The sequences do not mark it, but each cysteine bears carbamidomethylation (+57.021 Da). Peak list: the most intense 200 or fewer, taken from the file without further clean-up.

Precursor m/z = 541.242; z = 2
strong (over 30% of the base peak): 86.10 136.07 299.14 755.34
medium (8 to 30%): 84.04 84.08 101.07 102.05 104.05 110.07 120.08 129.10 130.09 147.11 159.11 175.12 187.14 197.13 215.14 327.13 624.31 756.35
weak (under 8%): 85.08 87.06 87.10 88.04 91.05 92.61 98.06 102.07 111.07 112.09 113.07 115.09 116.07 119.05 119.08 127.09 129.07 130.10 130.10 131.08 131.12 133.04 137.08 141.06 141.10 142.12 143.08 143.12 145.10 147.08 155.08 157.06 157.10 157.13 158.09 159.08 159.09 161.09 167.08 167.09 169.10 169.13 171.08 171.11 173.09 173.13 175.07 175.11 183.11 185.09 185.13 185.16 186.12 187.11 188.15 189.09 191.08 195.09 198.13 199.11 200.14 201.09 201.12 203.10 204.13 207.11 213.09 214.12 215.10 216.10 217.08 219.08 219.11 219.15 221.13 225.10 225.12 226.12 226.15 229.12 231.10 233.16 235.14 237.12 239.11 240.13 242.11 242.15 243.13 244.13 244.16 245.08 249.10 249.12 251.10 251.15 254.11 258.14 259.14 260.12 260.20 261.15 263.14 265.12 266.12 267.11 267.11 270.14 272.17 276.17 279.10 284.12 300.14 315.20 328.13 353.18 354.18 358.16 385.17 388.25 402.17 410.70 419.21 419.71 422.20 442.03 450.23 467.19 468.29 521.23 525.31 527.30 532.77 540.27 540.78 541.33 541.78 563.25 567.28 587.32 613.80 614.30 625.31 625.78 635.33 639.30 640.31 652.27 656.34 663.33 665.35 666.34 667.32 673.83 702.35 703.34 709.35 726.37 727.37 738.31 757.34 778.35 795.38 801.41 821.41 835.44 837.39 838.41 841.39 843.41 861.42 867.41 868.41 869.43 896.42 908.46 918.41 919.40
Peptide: YYMGGAYTR, probability 0.99
Modified residues: none | Formula: C49H68N12O14S | Explained intensity: 30%
Explained peaks: 136.07: imm Y, 299.14: a2, 755.34: y7, 624.31: y6, 175.12: y1, 756.35: y7 iso1, 104.05: imm M, 327.13: b2, 300.14: a2 iso1, 625.31: y6 iso1, 567.28: y5, 918.41: y8, 137.08: imm Y iso1, 158.09: y1-NH3, 112.09: imm R-NH3, 919.40: y8 iso1, 259.14: y2-NH3, 422.20: y3-NH3, 276.17: y2, 328.13: b2 iso1

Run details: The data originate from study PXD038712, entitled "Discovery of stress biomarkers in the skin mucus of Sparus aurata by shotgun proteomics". The sample comes from Sparus aurata. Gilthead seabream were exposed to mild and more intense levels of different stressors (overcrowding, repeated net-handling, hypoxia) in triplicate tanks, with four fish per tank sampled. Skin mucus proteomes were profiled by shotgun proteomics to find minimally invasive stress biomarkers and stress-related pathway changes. Experimental condition: material: skin mucus; treatment: hypoxia. Digest: trypsin. MS/MS acquired on Q Exactive.